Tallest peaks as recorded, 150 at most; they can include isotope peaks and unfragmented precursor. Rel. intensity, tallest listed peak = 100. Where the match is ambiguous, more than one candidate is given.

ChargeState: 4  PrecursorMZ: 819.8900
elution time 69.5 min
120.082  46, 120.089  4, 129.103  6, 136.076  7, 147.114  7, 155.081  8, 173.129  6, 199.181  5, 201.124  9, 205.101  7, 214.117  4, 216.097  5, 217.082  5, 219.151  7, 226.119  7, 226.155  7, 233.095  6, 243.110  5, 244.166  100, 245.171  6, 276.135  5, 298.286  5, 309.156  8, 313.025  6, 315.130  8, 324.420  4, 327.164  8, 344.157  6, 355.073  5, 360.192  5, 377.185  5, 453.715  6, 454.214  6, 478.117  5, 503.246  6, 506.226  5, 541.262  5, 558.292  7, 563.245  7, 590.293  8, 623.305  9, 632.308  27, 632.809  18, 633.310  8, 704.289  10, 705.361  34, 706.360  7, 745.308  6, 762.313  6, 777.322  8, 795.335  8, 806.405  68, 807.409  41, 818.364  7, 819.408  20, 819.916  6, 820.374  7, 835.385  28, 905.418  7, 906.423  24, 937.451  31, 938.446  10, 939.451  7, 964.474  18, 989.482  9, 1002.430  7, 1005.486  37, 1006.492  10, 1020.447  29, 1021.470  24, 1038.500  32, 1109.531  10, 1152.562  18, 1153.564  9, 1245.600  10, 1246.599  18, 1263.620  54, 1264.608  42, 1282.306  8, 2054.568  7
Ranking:
  ISEEYNVAVFVTNQMTADPGATMTFQADPK isolated at M+1 0.90
Mods: none
Chemical formula: C143H219N35O49S2
Monoisotopic mass: 3274.5162 Da
Intensity explained: 72%
Organism: Homo sapiens
Residues whose order the peaks leave open: I1-S2, E3-V7, V11-N13, Q14-D18, P19-G20, Q26-D28
Peak annotations:
y1: 147.114
y2: 244.166
y5: 558.292
y6: 705.361
y7: 806.405
y8: 937.451
y9: 1038.500
y10: 1109.531
y12: 1263.620
y12++: 632.308
y17++: 905.418
b2: 201.124
b7: 835.385
b8: 906.423
b9: 1005.486
b10: 1152.562
y1-H2O: 129.103
y2-H2O: 226.155
y5-NH3: 541.262
y9-NH3: 1021.470
y12-H2O: 1245.600
y12-NH3: 1246.599
y12-H2O++: 623.305
a2: 173.129
internal PG: 155.081
internal MT-CO: 205.101
internal TN: 216.097
internal SE: 217.082
internal PGA: 226.119
internal MT: 233.095
internal NQ: 243.110
internal FQ: 276.135
internal QAD: 315.130
internal TNQ: 344.157
internal YNV: 377.185
internal EYNV: 506.226
imm. F: 120.082
imm. Y: 136.076
y2 isotope: 245.171
y12++ isotope: 632.809
y12++ 2nd isotope: 633.310
y6 isotope: 706.360
y7 isotope: 807.409
b9 isotope: 1006.492
b10 isotope: 1153.564

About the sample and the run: In terms of species, the sample is from Homo sapiens. Proteins were cut into peptides with trypsin. Precursors were fragmented using HCD.